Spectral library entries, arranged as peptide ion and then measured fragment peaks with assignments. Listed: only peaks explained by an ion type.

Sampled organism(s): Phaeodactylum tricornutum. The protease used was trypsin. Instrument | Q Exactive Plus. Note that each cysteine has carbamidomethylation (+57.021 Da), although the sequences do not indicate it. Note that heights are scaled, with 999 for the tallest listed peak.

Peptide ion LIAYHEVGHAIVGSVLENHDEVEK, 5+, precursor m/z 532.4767
199.180=999 (a2);226.117=241 (internal VGS-18);227.174=181 (b2);244.128=150 (internal VGS);258.143=193 (y2-18);276.154=137 (y2)
504.270=173 (y4);510.766=220 (b9^2+);546.284=251 (b10^2+);556.762=154 (y9^2+);619.288=195 (y5);678.314=278 (y12^2+)
727.855=267 (y13^2+);756.345=194 (y6);870.392=211 (y7);981.423=146 (y8-18);999.430=331 (y8);1112.520=208 (y9)
1355.637=140 (y12)
Posterior probability: 99%

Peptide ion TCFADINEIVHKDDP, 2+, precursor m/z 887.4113
234.089=150 (a2);262.085=999 (b2);266.160=234 (internal HK);334.139=127 (internal FAD);359.156=141 (internal KDD);409.153=297 (b3)
474.218=231 (y4);494.169=85 (internal CFAD);496.213=310 (internal HKDD);611.277=432 (y5);710.348=177 (y6);829.873=84 (b14^2+)
1066.509=193 (y9);1179.588=218 (y10);1294.629=158 (y11);1365.665=132 (y12);1512.723=163 (y13)
Posterior probability: 99%

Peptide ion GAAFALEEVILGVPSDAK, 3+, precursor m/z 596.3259
129.065=141 (b2);129.102=207 (y1-18);130.085=37 (y1-17);143.117=39 (internal LG-28);147.112=114 (y1);171.112=90 (internal LG)
185.127=76 (internal AL);199.179=100 (internal IL-28);200.102=181 (b3);201.122=70 (y2-17);218.149=171 (y2);219.111=68 (internal AF)
227.175=39 (internal IL);243.133=76 (internal LE);259.092=38 (internal EE);259.133=97 (y5^2+);290.149=43 (internal AAF);300.117=260 (internal PSD)
319.175=38 (a4);333.174=70 (y3);347.170=38 (b4);371.154=185 (internal PSDA);372.172=36 (internal LEE);418.204=41 (b5)
420.205=95 (y4);499.246=154 (y5-18);517.259=999 (y5);531.292=78 (b6);616.324=144 (y6);660.338=85 (b7)
673.348=553 (y7);786.428=198 (y8);789.376=105 (b8);888.443=88 (b9);899.511=78 (y9)
Posterior probability: 99%

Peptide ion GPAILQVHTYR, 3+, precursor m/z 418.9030
101.071=128 (imm(Q));110.071=231 (imm(H));127.086=999 (a2);136.075=154 (imm(Y));141.102=109 (internal PA-28);155.081=599 (b2)
157.133=498 (internal AI-28);169.096=106 (internal PA);175.118=227 (y1);185.128=275 (internal AI);199.180=156 (internal IL-28);226.118=213 (b3)
227.174=55 (internal IL);237.136=49 (internal VH);242.149=264 (internal LQ);288.647=109 (y4^2+);298.212=49 (internal AIL);338.181=137 (y2)
393.205=112 (y6-18^2+);393.700=138 (y6-17^2+);439.229=234 (y3);458.752=196 (y7^2+);576.287=437 (y4);675.354=412 (y5)
786.386=73 (y6-17);803.412=345 (y6);916.497=271 (y7)
Posterior probability: 99%

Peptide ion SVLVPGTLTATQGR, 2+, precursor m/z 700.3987
101.071=41 (imm(Q));155.081=50 (internal PG);159.076=28 (internal GT);159.112=145 (a2);175.118=91 (y1);185.164=100 (internal VL-28)
187.107=524 (b2);197.127=30 (internal VP);213.159=41 (internal VL);256.127=44 (internal PGT);300.190=637 (b3);371.263=31 (a4)
399.259=34 (b4);461.242=32 (y4);492.266=58 (y10-18^2+);501.270=105 (y10^2+);532.281=49 (y5);633.328=112 (y6)
746.417=37 (y7);847.458=33 (y8);904.480=74 (y9);983.523=35 (y10-18);1001.531=999 (y10);1100.604=37 (y11)
Posterior probability: 99%

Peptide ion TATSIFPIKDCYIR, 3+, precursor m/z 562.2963
120.080=471 (imm(F));136.075=154 (imm(Y));145.096=999 (a2);161.091=69 (internal TS-28);171.076=95 (internal TS-18);173.091=436 (b2)
173.127=197 (internal SI-28);175.118=180 (y1);183.148=227 (internal PI-28);189.086=144 (internal TS);201.122=126 (internal SI);211.143=80 (internal PI)
217.132=62 (internal FP-28);244.128=53 (internal KD);245.128=80 (internal FP);284.159=297 (internal TSI-18);302.170=75 (internal TSI);343.161=48 (b4-18)
427.711=122 (y6^2+);484.254=72 (y7^2+);532.779=483 (y8^2+);606.312=237 (y9^2+);611.294=258 (y4);726.319=279 (y5)
756.893=53 (y12^2+);854.415=387 (y6);967.498=178 (y7);1064.551=663 (y8);1211.618=144 (y9)
Posterior probability: 99%